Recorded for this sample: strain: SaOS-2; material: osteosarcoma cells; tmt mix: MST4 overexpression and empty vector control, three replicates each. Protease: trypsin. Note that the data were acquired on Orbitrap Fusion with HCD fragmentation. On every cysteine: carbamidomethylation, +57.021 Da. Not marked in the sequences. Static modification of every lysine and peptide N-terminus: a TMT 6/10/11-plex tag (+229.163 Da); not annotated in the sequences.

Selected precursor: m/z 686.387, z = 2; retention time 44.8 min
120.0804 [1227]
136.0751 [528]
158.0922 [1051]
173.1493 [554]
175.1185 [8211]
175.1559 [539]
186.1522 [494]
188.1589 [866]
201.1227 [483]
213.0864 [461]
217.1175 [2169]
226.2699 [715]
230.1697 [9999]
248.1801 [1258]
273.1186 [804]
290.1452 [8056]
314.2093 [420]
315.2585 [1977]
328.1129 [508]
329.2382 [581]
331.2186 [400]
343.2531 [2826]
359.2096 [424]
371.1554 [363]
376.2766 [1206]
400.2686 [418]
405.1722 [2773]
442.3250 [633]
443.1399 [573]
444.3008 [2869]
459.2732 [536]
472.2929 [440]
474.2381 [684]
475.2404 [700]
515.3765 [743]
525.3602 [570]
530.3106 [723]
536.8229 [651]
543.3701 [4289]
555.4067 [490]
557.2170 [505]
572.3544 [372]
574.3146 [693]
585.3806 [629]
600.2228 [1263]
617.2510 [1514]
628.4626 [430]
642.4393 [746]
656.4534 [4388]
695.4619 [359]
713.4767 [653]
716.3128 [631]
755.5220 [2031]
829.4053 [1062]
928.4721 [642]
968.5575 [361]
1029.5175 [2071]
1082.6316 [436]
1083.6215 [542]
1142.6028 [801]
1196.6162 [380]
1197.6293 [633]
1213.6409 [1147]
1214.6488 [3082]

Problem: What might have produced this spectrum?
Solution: {"LTVIVPDDDR": "99%"}

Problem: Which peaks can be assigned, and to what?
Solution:
158.0922 → y1-NH3
175.1185 → y1
201.1227 → TV internal
213.0864 → PD internal
230.1697 → intact tag
273.1186 → y2-NH3
290.1452 → y2
314.2093 → TVI internal
315.2585 → a1
328.1129 → PDD internal
343.2531 → b1
405.1722 → y3
443.1399 → PDDD internal
444.3008 → b2
515.3765 → a3
525.3602 → b3-H2O
543.3701 → b3
600.2228 → y5-NH3
617.2510 → y5
628.4626 → a4
656.4534 → b4
716.3128 → y6
755.5220 → b5
829.4053 → y7
928.4721 → y8
1029.5175 → y9
1082.6316 → b8

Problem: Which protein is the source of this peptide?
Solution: Transmembrane protein 248 (TMEM248, Q9NWD8), residues 254 to 263.

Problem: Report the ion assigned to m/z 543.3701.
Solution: Identity of m/z 543.3701: b3 - the first 3 residues (LTV), charge 1+.

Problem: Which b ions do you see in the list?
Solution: b1, b2, b3, b4, b5 and b8.